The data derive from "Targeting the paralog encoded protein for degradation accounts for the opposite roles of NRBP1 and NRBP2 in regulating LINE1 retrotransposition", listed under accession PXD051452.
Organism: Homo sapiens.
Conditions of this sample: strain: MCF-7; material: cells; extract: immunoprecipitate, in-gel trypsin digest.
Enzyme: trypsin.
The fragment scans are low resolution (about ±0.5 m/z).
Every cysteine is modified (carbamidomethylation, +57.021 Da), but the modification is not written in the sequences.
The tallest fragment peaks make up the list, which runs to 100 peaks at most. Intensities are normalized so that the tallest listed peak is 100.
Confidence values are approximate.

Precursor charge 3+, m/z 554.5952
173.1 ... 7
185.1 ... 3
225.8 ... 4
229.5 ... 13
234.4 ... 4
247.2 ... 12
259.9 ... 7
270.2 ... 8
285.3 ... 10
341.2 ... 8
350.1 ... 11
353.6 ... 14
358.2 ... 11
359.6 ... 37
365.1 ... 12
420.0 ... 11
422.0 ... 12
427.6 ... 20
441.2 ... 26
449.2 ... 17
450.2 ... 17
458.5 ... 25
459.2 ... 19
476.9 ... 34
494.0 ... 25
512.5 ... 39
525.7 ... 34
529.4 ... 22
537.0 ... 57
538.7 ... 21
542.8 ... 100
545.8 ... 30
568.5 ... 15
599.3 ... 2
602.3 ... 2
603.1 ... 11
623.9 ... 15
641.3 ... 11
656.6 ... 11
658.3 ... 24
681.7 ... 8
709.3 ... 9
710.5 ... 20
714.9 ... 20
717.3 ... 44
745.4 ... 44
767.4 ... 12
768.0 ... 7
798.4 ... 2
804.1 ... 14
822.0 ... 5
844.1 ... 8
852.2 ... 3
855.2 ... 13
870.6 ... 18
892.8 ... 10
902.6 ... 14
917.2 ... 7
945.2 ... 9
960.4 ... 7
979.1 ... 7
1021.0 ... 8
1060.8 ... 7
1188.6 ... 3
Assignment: SRKDDDSLSEASHSK (confidence 0.99)
Mods: none
Monoisotopic mass: 1660.7653 Da
Matched intensity: 32%
Bond coverage: 8 of 14
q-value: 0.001
Protein: Zinc finger protein 740 (ZNF740, Q8NDX6)
Residues: 64-78
Residues whose order the peaks leave open: R2-D5, S7-L8, S12-H13, S14-K15
Labelled peaks: [(745.4, "y7+"), (717.3, "b6+"), (359.6, "b6++"), (476.9, "b13+++"), (525.7, "y14+++"), (441.2, "y4-NH3+"), (494.0, "b9-H2O++"), (658.3, "y6+"), (529.4, "y5+"), (714.9, "b13++"), (641.3, "y6-NH3+"), (603.1, "b11++"), (917.2, "b8+"), (602.3, "b5+")]